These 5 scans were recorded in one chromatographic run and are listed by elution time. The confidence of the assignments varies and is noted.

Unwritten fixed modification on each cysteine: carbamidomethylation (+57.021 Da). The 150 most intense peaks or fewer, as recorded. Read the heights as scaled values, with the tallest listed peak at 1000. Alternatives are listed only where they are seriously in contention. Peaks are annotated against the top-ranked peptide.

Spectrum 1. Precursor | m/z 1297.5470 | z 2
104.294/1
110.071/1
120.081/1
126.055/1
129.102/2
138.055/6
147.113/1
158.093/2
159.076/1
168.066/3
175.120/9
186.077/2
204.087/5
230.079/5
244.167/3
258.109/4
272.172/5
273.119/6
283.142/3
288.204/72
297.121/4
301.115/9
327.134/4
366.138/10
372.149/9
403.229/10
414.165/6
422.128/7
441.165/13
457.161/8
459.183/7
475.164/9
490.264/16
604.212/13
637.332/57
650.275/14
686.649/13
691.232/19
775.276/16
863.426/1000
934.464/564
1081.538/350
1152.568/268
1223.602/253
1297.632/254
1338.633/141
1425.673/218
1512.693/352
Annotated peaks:
- 175.12: y1 +R
- 288.20: y2 +L
- 403.23: y3 +D
- 490.26: y4 +S
- 637.33: y5 +F
- 863.43: y7 +PE
- 934.46: y8 +A
- 1081.54: y9 +F
- 1152.57: y10 +A
- 1223.60: y11 +A
- 1338.63: y12 +D
- 1425.67: y13 +S
- 1512.69: y14 +S
- 230.08: b3 +GGD
- 301.12: b4 +A
- 372.15: b5 +A
- 459.18: b6 +S
- 158.09: y1-NH3
- 273.12: a4
- 159.08: AS internal
- 258.11: DAA internal
- 120.08: imm. F
What it could be:
* GGDAASSGTCSESSDAAFAPEFSDLR isolated at M+2 (90%)
Matched intensity: 89%
Bond coverage: 17 of 25
Source protein: Glyceraldehyde-3-phosphate dehydrogenase (BN1205_016300, V5BMS8)

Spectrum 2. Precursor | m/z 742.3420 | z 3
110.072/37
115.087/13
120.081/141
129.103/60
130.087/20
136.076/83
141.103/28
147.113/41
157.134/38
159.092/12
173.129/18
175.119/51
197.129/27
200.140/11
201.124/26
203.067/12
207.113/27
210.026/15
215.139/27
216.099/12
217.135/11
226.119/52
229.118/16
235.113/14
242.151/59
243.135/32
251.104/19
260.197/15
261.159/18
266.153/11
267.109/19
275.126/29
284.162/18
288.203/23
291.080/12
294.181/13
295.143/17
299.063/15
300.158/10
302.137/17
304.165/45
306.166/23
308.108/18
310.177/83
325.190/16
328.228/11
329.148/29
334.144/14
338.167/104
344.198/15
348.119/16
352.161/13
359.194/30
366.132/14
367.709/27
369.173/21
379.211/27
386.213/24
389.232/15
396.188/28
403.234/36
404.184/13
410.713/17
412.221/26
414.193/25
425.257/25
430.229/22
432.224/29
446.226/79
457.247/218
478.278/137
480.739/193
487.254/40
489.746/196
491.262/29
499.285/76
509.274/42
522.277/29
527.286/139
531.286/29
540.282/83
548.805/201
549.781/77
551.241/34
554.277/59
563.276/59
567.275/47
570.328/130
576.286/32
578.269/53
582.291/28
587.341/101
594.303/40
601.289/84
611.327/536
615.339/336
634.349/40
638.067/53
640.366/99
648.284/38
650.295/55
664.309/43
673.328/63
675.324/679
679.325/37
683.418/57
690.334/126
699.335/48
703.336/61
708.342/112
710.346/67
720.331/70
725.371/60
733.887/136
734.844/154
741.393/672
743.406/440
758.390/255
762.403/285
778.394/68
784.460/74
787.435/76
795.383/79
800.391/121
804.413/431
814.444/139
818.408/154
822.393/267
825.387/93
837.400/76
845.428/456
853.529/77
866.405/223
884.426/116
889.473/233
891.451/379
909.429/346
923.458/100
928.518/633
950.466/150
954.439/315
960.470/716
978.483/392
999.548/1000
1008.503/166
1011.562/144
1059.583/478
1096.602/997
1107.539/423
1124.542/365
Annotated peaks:
- 175.12: y1 +R
- 578.27: y4 +QM[Oxidation]Q
- 675.32: y5 +P
- 338.17: y5++
- 822.39: y6 +F
- 909.43: y7 +S
- 308.11: b2 +FC
- 708.34: b6
- 950.47: b8 +LE
- 386.21: y3-CH4SO
- 611.33: y5-CH4SO
- 306.17: y5-CH4SO++
- 845.43: y7-CH4SO
- 690.33: b6-H2O
- 120.08: imm. F
- 136.08: imm. Y
What it could be:
* FCTSLVLESDYSFPQM[Oxidation]QR isolated at M+1 (70%)
* none of these (30%)

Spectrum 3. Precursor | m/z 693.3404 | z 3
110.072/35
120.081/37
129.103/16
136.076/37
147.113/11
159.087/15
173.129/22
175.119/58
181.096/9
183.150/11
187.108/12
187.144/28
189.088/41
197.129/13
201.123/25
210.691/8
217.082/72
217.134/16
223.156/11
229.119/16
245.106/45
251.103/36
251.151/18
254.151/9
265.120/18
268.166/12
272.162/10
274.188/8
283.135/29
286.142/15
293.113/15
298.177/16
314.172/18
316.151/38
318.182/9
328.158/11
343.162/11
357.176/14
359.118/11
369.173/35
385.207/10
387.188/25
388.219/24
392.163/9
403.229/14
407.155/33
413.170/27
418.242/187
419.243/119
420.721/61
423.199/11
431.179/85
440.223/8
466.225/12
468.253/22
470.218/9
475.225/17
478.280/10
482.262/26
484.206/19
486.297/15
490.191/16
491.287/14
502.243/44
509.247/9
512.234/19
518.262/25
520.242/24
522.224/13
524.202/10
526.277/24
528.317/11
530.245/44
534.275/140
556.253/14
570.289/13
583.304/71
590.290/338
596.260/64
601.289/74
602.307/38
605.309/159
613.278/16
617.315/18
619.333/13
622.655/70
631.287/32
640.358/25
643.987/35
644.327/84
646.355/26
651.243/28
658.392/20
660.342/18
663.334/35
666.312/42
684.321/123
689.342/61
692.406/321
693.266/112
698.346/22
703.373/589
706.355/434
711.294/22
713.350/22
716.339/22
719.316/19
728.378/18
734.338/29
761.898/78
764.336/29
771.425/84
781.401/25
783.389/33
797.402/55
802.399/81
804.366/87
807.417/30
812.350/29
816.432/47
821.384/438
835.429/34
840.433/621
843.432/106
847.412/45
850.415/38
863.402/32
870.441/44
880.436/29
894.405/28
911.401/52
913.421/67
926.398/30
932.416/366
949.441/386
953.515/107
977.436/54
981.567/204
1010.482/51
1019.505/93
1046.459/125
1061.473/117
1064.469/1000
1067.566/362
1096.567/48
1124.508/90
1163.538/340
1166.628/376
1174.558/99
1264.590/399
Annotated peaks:
- 175.12: y1 +R
- 274.19: y2 +V
- 418.24: y4 +GS
- 590.29: y6 +GD
- 703.37: y7 +L
- 840.43: y8 +H
- 420.72: y8++
- 953.52: y9 +I
- 1067.57: y10 +N
- 534.28: y10++
- 1166.63: y11 +V
- 640.36: y12++ +I
- 761.90: y14++ +NE
- 843.43: y15++ +Y
- 643.99: y17+++ +PM[Oxidation]
- 392.16: b3 +FPM[Oxidation]
- 911.40: b7
- 1010.48: b8 +V
- 1124.51: b9 +N
- 468.25: y9-H2O++
- 821.38: b14-H2O++
- 217.13: a2
- 286.14: LGD internal
- 343.16: LGDG internal
- 357.18: NEI internal
- 407.16: YNE internal
- 423.20: HLGD internal
- 478.28: NIHL internal
- 520.24: YNEI internal
- 651.24: PM[Oxidation]YNE internal
- 110.07: imm. H
- 120.08: imm. F
- 136.08: imm. Y
- 644.33: y17+++ isotope
What it could be:
* FPM[Oxidation]YNEIVNIHLGDGSVR isolated at M+1 (90%)
Matched intensity: 36%
Bond coverage: 13 of 17
Source protein: Vacuolar proton pump subunit B (BN1205_070070, B9PQR4)

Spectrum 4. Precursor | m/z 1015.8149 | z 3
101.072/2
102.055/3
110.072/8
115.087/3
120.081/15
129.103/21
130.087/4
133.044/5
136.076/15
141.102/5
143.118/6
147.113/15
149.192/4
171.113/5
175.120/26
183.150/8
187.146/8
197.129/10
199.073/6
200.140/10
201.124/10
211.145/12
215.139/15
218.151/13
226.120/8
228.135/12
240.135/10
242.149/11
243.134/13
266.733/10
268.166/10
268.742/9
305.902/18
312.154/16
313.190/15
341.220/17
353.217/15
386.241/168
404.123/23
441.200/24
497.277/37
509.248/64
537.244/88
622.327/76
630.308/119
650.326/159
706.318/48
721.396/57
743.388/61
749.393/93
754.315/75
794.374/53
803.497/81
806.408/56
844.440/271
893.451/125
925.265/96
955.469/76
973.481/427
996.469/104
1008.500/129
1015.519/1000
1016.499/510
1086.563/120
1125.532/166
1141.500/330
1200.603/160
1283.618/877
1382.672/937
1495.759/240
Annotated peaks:
- 147.11: y1 +K
- 218.15: y2 +A
- 386.24: y4 +PA
- 630.31: y6 +DE
- 743.39: y7 +L
- 844.44: y8 +T
- 973.48: y9 +E
- 1086.56: y10 +L
- 1200.60: y11 +N
- 794.37: b6
- 1141.50: b9 +ESM
- 129.10: y1-H2O
- 130.09: y1-NH3
- 200.14: y2-H2O
- 201.12: y2-NH3
- 497.28: y5-H2O
- 955.47: y9-H2O
- 240.14: PAA internal
- 404.12: CEN internal
- 101.07: imm. Q
- 102.06: imm. E
- 133.04: imm. C(cam)
- 136.08: imm. Y
What it could be:
* KYPNQYESMISTLCENLETLDEPAAK isolated at M+1 (90%)
Matched intensity: 27%
Bond coverage: 11 of 25
Source protein: AP complex subunit beta (BN1205_090420, B9QK09)

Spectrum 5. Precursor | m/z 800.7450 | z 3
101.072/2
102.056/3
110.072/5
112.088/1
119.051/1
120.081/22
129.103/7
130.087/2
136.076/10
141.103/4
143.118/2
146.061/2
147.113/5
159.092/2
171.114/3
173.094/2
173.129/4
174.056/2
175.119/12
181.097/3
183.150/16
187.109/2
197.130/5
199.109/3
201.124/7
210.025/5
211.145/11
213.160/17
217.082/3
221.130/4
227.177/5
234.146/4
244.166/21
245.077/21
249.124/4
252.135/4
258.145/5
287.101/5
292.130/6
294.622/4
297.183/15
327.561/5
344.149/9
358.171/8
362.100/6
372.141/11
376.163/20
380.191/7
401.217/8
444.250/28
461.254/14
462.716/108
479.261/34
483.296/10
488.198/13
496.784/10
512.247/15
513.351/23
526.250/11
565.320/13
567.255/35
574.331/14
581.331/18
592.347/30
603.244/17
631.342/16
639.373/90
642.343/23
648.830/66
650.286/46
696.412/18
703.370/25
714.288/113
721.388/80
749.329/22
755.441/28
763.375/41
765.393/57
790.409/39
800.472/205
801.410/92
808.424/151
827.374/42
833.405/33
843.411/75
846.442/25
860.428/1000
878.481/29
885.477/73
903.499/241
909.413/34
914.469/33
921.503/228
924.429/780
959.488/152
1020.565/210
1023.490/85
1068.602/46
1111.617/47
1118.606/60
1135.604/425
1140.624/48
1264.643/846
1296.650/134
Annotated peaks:
- 175.12: y1 +R
- 567.26: y4 +SSW[Dioxidation]
- 714.29: y5 +M[Oxidation]
- 827.37: y6 +L
- 924.43: y7 +P
- 462.72: y7++
- 1023.49: y8 +V
- 512.25: y8++
- 479.26: b4
- 592.35: b5 +L
- 721.39: b6 +E
- 808.42: b7 +S
- 921.50: b8 +L
- 461.25: b8++
- 1020.57: b9 +V
- 1135.60: b10 +D
- 1264.64: b11 +E
- 376.16: y2-NH3
- 650.29: y5-CH4SO
- 763.38: y6-CH4SO
- 860.43: y7-CH4SO
- 574.33: b5-H2O
- 703.37: b6-H2O
- 790.41: b7-H2O
- 903.50: b8-H2O
- 102.06: a1
- 173.13: SL-CO internal
- 183.15: PL-CO internal
- 197.13: VP internal
- 201.12: SL internal
- 211.15: PL internal
- 213.16: LV internal
- 217.08: ES internal
- 245.08: DE internal
- 380.19: HLE internal
- 110.07: imm. H
- 112.09: imm. R-NH3
- 159.09: imm. W
What it could be:
* ELVHLESLVDEIVPLM[Oxidation]SSW[Dioxidation]R (90%)
Matched intensity: 73%
Bond coverage: 14 of 19
Source protein: Myosin F (BN1205_029490, B9QML2)

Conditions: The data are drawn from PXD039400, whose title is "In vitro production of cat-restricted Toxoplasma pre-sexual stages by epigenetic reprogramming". The study's record names Homo sapiens and Toxoplasma gondii RH. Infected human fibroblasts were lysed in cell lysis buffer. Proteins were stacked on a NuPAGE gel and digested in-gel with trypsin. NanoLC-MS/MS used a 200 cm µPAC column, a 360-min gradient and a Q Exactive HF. Sample conditions: strain: RH AP2XII-1 mAID / AP2XI-2 mAID; material: infected human foreskin fibroblast cells; genotype: AP2XII-1 and AP2XI-2 conditional double knockdown (auxin-inducible degron); treatment: indole-3-acetic acid (AP2 depletion); time: 48 h; medium: DMEM with 10% fetal bovine serum. The digesting enzyme was trypsin. The mass spectrometer used for acquisition was Q Exactive HF.